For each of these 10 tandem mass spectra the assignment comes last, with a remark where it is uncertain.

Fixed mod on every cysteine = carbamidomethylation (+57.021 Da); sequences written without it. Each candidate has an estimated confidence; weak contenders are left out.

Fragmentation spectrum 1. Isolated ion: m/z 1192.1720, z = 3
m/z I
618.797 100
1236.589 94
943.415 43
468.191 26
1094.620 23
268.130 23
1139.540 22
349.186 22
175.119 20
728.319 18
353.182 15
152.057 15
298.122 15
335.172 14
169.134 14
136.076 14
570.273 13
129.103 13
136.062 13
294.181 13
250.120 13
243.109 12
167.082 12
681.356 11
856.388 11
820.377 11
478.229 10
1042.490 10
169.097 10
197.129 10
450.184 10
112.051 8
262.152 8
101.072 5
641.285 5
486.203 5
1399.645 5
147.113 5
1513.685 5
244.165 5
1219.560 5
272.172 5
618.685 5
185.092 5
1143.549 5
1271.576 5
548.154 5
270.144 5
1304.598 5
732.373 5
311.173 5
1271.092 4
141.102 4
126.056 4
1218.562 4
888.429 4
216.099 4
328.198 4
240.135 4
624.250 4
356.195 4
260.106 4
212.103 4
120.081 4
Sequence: SMPST[+79.9663]PATT[+79.9663]PPGSTIQSMQNYPPVSQSYESSR isolated at M+1
Est. probability: 0.15
Could also be: SMPST[+79.9663]PATTPPGSTIQS[+79.9663]MQNYPPVSQSYESSR isolated at M+1, probability 0.10; S[+79.9663]MPSTPATT[+79.9663]PPGSTIQSMQNYPPVSQSYESSR isolated at M+1, probability 0.10; SMPSTPATT[+79.9663]PPGSTIQS[+79.9663]MQNYPPVSQSYESSR isolated at M+1, probability 0.05; another sequence or form, probability 0.60
The fragments leave the site open.
Peak labels (first sequence): immonium Q = 101.072, immonium Y = 136.076, int(PA-28) = 141.102, int(PS-18) = 167.082, int(PA) = 169.097, int(PV-28) = 169.134, y1 = 175.119, int(PS) = 185.092, int(PV) = 197.129, int(QS) = 216.099, int(QN) = 243.109, int(MQ) = 260.106, y2 = 262.152, int(PAT) = 270.144, int(PPV) = 294.181, b3-18 = 298.122, y3 = 349.186, y4 = 478.229, b5-98 = 486.203, y10(2+) = 570.273, y11(2+) = 618.797, y5 = 641.285, y6 = 728.319, y7 = 856.388, y8 = 943.415, y9 = 1042.490, y10 = 1139.540, y11-18 = 1218.562, y11-17 = 1219.560, y11 = 1236.589, y12 = 1399.645, y13 = 1513.685

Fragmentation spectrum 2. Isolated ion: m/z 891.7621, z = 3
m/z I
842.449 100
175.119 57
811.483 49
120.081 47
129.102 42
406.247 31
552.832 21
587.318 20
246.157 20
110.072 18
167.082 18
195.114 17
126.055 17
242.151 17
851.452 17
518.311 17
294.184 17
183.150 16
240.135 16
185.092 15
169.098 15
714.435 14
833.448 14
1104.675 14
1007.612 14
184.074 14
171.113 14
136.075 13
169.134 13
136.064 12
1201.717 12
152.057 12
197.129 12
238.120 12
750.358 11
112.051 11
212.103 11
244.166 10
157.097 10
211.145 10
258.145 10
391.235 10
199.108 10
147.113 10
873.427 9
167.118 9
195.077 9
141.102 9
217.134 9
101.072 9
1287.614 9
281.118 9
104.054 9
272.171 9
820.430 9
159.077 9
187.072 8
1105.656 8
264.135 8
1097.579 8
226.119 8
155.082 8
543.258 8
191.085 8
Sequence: GSIMTAPCTPSGET[+79.9663]PPPVPPVPVFR isolated at M+2
Est. probability: 0.50
Could also be: GSIMTAPCT[+79.9663]PSGETPPPVPPVPVFR isolated at M+2, probability 0.20; GSIMT[+79.9663]APCTPSGETPPPVPPVPVFR isolated at M+2, probability 0.10; GSIMTAPCTPS[+79.9663]GETPPPVPPVPVFR isolated at M+2, probability 0.05
The fragments leave the site open.
Peak labels (first sequence): immonium M = 104.054, immonium F = 120.081, y1 = 175.119, b3-18 = 240.135, b3 = 258.145, int(PPV) = 294.184, int(PPPV) = 391.235, y7(2+) = 406.247, y4 = 518.311, b6-18 = 543.258, y10(2+) = 552.832, y6 = 714.435, y7 = 811.483, y9 = 1007.612, y10 = 1104.675, y11 = 1201.717

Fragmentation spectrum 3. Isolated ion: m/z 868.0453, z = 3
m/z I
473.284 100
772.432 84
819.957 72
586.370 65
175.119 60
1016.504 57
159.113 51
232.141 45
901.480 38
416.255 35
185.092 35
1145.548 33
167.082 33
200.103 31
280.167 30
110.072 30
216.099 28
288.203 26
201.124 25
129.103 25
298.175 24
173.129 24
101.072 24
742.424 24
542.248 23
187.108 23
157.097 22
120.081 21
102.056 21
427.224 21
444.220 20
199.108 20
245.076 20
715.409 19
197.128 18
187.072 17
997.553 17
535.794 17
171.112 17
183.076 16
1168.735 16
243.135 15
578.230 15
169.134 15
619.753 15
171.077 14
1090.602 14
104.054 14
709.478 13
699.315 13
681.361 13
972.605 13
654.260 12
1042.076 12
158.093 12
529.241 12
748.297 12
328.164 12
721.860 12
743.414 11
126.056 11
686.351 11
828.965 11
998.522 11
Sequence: TNGDS[+79.9663]TESSSLPSLEDEGEIGQLR isolated at M+1
Est. probability: 0.25
Could also be: TNGDSTESSS[+79.9663]LPSLEDEGEIGQLR isolated at M+1, probability 0.25; TNGDSTES[+79.9663]SSLPSLEDEGEIGQLR isolated at M+1, probability 0.15; TNGDST[+79.9663]ESSSLPSLEDEGEIGQLR isolated at M+1, probability 0.15; another sequence or form, probability 0.20
The fragments leave the site open.
Peak labels (first sequence): immonium Q = 101.072, immonium E = 102.056, y1-17 = 158.093, y1 = 175.119, b2 = 216.099, int(SLP-18) = 280.167, y2 = 288.203, int(SLP) = 298.175, y4 = 473.284, int(PSLED) = 542.248, y5 = 586.370, y6 = 715.409, y13(2+) = 721.860, y7 = 772.432, y8 = 901.480, y9 = 1016.504, y10 = 1145.548

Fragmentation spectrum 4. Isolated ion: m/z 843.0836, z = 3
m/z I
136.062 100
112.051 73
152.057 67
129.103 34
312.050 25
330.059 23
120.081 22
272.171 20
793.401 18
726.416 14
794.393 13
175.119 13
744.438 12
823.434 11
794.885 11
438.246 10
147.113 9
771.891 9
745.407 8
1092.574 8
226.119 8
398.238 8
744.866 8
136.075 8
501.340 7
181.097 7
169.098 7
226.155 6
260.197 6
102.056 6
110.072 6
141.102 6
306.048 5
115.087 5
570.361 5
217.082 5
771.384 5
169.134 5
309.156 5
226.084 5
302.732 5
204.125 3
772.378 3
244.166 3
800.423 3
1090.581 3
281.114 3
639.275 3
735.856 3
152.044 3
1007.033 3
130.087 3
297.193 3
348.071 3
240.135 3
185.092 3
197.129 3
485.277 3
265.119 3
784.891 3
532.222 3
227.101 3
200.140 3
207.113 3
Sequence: KAESPLSDAAAS[+79.9663]PKPTAPGPSSPGPK isolated at M+2
Est. probability: 0.35
Could also be: KAES[+79.9663]PLSDAAASPKPTAPGPSSPGPK isolated at M+2, probability 0.10; another sequence or form, probability 0.55
The fragments leave the site open.
Peak labels (first sequence): immonium E = 102.056, y1-18 = 129.103, y1-17 = 130.087, y1 = 147.113, b2 = 200.140, y2-18 = 226.155, y2 = 244.166, y4 = 398.238, y5 = 485.277, y18-98(2+) = 800.423, y9 = 823.434, y12 = 1092.574

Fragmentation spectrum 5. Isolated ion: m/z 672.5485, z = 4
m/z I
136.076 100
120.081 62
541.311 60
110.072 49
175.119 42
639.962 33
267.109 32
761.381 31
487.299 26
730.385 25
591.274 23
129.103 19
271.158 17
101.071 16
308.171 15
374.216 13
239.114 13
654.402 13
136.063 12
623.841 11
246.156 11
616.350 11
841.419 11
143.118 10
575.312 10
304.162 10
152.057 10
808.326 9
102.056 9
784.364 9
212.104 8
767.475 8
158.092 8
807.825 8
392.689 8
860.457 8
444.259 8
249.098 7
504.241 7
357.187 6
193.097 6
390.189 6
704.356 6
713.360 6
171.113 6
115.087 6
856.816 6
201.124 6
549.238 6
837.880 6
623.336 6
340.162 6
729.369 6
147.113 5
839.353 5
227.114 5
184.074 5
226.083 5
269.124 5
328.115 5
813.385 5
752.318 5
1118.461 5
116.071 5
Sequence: HETSVTDS[+79.9663]PRPSFSGYQ[+0.9840]NELQAR
Est. probability: 0.30
Could also be: HETSVTDS[+79.9663]PRPSFSGYQNELQAR isolated at M+1, probability 0.15; HETS[+79.9663]VTDSPRPSFSGYQNELQAR isolated at M+1, probability 0.15; HET[+79.9663]SVTDSPRPSFSGYQNELQAR isolated at M+1, probability 0.10; another sequence or form, probability 0.30
Peak labels (first sequence): immonium Q = 101.071, immonium E = 102.056, immonium H = 110.072, immonium F = 120.081, immonium Y = 136.076, y1-17 = 158.092, y1 = 175.119, int(VT) = 201.124, a2 = 239.114, y2 = 246.156, b2-18 = 249.098, b2 = 267.109, a3 = 340.162, y3-17 = 357.187, y3 = 374.216, y4 = 487.299, y6-17 = 713.360, y6 = 730.385, b7-18 = 752.318, b15-98(2+) = 784.364, b8-98 = 839.353, y7-18 = 841.419

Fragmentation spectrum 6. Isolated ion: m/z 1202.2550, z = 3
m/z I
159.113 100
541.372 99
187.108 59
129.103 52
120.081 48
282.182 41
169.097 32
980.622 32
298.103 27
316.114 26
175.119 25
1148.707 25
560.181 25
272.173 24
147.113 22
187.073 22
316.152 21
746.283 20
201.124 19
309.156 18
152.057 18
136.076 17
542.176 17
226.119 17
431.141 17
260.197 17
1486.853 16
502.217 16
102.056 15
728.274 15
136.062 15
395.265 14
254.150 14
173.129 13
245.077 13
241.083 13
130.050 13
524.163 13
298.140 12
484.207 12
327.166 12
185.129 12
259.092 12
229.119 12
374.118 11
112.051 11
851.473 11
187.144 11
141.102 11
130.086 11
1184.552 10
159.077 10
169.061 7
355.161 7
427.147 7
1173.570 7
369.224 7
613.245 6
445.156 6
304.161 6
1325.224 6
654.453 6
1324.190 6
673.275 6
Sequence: SVEGEEDIVDVTMGNTGSAKPTAS[+79.9663]PAPQTLPALLK isolated at M+1
Est. probability: 0.70
Could also be: SVEGEEDIVDVTMGNTGSAKPT[+79.9663]ASPAPQTLPALLK isolated at M+1, probability 0.10; another sequence or form, probability 0.20
The fragments leave the site open.
Peak labels (first sequence): immonium E = 102.056, y1-18 = 129.103, y1-17 = 130.086, y1 = 147.113, int(TG) = 159.077, a2 = 159.113, int(EG-18) = 169.061, b2-18 = 169.097, int(VT-28) = 173.129, int(AL) = 185.129, int(EG) = 187.073, b2 = 187.108, y3(2+) = 187.144, int(VT) = 201.124, int(PQ) = 226.119, int(VE) = 229.119, int(EE-18) = 241.083, int(ED) = 245.077, int(EE) = 259.092, y2 = 260.197, int(LPA) = 282.182, int(EGE-18) = 298.103, b3-18 = 298.140, int(PQT-18) = 309.156, int(EGE) = 316.114, b3 = 316.152, int(PQT) = 327.166, b4-18 = 355.161, int(EED) = 374.118, int(LPAL) = 395.265, int(GEED) = 431.141, int(EGEE) = 445.156, b5-18 = 484.207, b5 = 502.217, y5 = 541.372, b6-18 = 613.245, y6 = 654.453, b7-18 = 728.274, b7 = 746.283, y9 = 980.622, y11 = 1148.707, y15-98 = 1486.853

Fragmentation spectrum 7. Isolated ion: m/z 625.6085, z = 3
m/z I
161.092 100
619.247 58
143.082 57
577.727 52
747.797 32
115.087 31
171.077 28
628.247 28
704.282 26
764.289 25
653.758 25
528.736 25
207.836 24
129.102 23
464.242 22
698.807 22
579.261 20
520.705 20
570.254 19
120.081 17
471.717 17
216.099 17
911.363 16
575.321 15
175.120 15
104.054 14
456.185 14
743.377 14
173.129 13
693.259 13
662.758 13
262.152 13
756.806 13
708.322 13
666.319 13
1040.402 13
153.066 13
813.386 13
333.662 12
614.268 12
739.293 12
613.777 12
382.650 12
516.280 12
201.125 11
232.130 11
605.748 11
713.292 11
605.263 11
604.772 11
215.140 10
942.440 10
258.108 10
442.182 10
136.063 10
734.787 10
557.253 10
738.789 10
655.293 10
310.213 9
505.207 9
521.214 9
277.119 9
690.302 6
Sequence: TRS[+79.9663]HMAFENTSTSIAAA
Est. probability: 0.50
Could also be: T[+79.9663]RSHMAFENTSTSIAAA, probability 0.45
The fragments leave the site open.
Peak labels (first sequence): immonium M = 104.054, immonium F = 120.081, y2-18 = 143.082, y2 = 161.092, int(SI-28) = 173.129, int(SI) = 201.125, int(NT) = 216.099, y3 = 232.130, int(FE) = 277.119, b6-98(2+) = 333.662, b6(2+) = 382.650, b7(2+) = 456.185, b4-98 = 464.242, b8-98(2+) = 471.717, b8(2+) = 520.705, b9-98(2+) = 528.736, b9(2+) = 577.727, b10-98(2+) = 579.261, b10-18(2+) = 619.247, b10(2+) = 628.247, b11-18(2+) = 662.758, b6-98 = 666.319, b5 = 693.259, b12-18(2+) = 713.292, b13-18(2+) = 756.806, b6 = 764.289, b7-98 = 813.386, b7 = 911.363, b8 = 1040.402

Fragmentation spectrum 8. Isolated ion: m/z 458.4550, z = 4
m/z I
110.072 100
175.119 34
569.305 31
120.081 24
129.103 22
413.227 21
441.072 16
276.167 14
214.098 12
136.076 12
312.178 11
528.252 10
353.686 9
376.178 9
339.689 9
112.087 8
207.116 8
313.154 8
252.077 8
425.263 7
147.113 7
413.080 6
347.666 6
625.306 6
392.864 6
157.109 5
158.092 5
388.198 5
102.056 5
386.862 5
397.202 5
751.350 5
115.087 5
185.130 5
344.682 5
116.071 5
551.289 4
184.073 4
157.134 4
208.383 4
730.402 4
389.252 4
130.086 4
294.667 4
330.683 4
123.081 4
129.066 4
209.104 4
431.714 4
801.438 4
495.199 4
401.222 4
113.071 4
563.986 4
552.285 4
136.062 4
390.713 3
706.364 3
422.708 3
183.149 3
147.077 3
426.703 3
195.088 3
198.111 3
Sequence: RPLSDHSSTGS[+79.9663]PDHTR isolated at M+1
Est. probability: 0.95
Share of listed intensity explained: 56%; Bond coverage: 8 of 15
Peak labels: immonium H = 110.072, immonium R-17 = 112.087, y1-18 = 157.109, y1-17 = 158.092, y1 = 175.119, y3-18(2+) = 198.111, y3(2+) = 207.116, y5(3+) = 209.104, y2 = 276.167, y5(2+) = 313.154, b6-18(2+) = 344.682, y6-98(2+) = 347.666, b6(2+) = 353.686, y7-98(2+) = 376.178, b7-18(2+) = 388.198, b7(2+) = 397.202, y3 = 413.227, y8-98(2+) = 426.703, b8-18(2+) = 431.714, y4 = 528.252, b5-18 = 551.289, b5 = 569.305, y5 = 625.306, b6 = 706.364, y7-98 = 751.350

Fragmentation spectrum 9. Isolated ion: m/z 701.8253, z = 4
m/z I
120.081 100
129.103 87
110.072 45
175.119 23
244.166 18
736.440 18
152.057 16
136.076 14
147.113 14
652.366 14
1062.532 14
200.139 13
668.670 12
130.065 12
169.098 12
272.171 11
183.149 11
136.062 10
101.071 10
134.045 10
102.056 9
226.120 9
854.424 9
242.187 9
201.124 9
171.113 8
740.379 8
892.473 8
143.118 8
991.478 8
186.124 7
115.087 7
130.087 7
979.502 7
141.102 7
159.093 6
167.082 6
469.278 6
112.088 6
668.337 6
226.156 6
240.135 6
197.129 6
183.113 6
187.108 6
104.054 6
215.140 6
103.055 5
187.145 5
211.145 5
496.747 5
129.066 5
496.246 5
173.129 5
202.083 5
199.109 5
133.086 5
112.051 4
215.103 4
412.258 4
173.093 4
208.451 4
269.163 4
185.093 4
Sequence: MM[+15.9949]HQHTLSNAS[+79.9663]SSWSTGKPAVGPAPK isolated at M+1
Est. probability: 0.15
Could also be: M[+15.9949]MHQHTLSNASSSWS[+79.9663]TGKPAVGPAPK isolated at M+1, probability 0.10; M[+15.9949]MHQHTLSNASSS[+79.9663]WSTGKPAVGPAPK isolated at M+1, probability 0.05; M[+15.9949]MHQHTLSNASSSWST[+79.9663]GKPAVGPAPK isolated at M+1, probability 0.05; another sequence or form, probability 0.65
The fragments leave the site open.
Peak labels (first sequence): immonium Q = 101.071, immonium M = 104.054, immonium H = 110.072, y1-18 = 129.103, y1-17 = 130.087, y1 = 147.113, immonium W = 159.093, y2-18 = 226.156, y2 = 244.166, y4 = 412.258, y5 = 469.278, y8 = 736.440, y17(2+) = 854.424

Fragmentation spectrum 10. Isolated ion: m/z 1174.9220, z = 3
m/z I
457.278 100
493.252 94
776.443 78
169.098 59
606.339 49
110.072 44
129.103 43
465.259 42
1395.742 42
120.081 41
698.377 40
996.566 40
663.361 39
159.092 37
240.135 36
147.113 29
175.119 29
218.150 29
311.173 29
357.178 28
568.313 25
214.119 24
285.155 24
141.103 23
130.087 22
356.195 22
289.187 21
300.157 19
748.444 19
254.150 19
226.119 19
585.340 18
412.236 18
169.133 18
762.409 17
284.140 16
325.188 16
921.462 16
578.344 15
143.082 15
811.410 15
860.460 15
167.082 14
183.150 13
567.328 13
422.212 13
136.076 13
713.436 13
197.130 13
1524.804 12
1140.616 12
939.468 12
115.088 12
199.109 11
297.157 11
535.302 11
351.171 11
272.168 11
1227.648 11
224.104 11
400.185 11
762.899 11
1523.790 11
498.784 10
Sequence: AAAAAHIGLPATSTWGTGS[+79.9663]PVGAPASGSPWKQPAAAK isolated at M+2
Est. probability: 0.40
Could also be: AAAAAHIGLPATS[+79.9663]TWGTGSPVGAPASGSPWKQPAAAK isolated at M+2, probability 0.20; AAAAAHIGLPAT[+79.9663]STWGTGSPVGAPASGSPWKQPAAAK isolated at M+2, probability 0.15; AAAAAHIGLPATST[+79.9663]WGTGSPVGAPASGSPWKQPAAAK isolated at M+2, probability 0.15
The fragments leave the site open.
Peak labels (first sequence): immonium H = 110.072, a2 = 115.088, y1-18 = 129.103, y1-17 = 130.087, int(PA-28) = 141.103, b2 = 143.082, y1 = 147.113, immonium W = 159.092, int(PA) = 169.098, int(PV-28) = 169.133, int(PV) = 197.130, b3 = 214.119, y2 = 218.150, int(QP) = 226.119, int(APA) = 240.135, int(PVG) = 254.150, int(PW) = 284.140, b4 = 285.155, y3 = 289.187, int(QPA) = 297.157, int(PAAA) = 311.173, int(PVGA) = 325.188, b5 = 356.195, int(PATS) = 357.178, int(PASGS) = 400.185, int(PWK) = 412.236, y5 = 457.278, a6 = 465.259, b6 = 493.252, y9(2+) = 498.784, y6-17 = 568.313, a7 = 578.344, y6 = 585.340, b7 = 606.339, b8 = 663.361, y14(2+) = 698.377, y7 = 713.436, a9 = 748.444, y16(2+) = 762.409, b9 = 776.443, y18(2+) = 860.460, y9 = 996.566, y11 = 1140.616, y12 = 1227.648, y14 = 1395.742, y16 = 1523.790, y16 iso1 = 1524.804

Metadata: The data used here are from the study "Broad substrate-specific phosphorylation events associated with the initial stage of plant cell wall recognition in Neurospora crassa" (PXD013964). Derived from Neurospora crassa. Protein cleavage by trypsin. The instrument used was Q Exactive.